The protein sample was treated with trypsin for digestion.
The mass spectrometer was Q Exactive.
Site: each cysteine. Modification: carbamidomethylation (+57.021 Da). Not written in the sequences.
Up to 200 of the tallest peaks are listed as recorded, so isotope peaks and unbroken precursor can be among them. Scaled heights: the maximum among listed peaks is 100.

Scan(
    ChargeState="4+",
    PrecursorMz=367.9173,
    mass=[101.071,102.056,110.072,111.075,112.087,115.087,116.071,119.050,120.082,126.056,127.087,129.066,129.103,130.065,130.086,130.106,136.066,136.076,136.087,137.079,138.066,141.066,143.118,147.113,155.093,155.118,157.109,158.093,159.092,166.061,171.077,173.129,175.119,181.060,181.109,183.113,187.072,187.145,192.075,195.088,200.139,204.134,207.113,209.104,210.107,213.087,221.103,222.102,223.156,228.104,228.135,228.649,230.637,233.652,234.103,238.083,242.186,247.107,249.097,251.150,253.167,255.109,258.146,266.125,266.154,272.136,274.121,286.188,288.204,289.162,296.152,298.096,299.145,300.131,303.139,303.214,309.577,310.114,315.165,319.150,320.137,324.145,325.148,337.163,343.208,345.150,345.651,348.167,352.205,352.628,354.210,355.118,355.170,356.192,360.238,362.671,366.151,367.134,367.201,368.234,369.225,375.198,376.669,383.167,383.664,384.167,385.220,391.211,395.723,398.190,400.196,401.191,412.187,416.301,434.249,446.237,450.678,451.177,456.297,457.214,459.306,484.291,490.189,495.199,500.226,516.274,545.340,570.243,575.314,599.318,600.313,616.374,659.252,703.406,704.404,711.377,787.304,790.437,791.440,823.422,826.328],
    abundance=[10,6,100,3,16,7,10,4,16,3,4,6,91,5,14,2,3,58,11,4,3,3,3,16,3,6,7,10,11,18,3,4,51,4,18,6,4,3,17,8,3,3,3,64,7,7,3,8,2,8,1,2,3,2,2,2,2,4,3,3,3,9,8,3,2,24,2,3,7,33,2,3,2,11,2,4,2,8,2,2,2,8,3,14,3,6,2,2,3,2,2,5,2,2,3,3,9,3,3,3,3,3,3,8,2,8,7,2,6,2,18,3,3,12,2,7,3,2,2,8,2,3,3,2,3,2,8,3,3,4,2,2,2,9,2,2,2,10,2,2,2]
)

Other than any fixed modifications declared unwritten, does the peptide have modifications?
Nope.

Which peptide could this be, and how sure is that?
AHQYWHGDGQNR (0.98)

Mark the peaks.
101.071 imm(Q), 110.072 imm(H), 111.075 imm(H)+i, 112.087 imm(R-NH3), 136.076 imm(Y), 137.079 imm(Y)+i, 157.109 y1-H2O, 158.093 y1-NH3, 159.092 imm(W), 175.119 y1, 181.109 a2, 195.088 internal HG, 209.104 b2, 210.107 b2+i, 266.125 internal HQ, 272.136 y2-NH3, 289.162 y2, 296.152 internal WH-CO, 300.131 internal GQN, 310.114 internal HGD, 319.150 b3-H2O, 320.137 b3-NH3, 324.145 internal WH, 325.148 internal WH+i, 337.163 b3, 367.134 internal HGDG, 383.664 y7-NH3²⁺, 400.196 y3-NH3, 412.187 b6²⁺, 457.214 y4-NH3, 500.226 b4

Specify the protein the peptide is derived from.
Carnitine O-acetyltransferase, mitochondrial (NCU08002, Q7SAN8), residues 326 to 337.

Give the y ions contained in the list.
y1 and y2.

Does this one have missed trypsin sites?
No missed sites.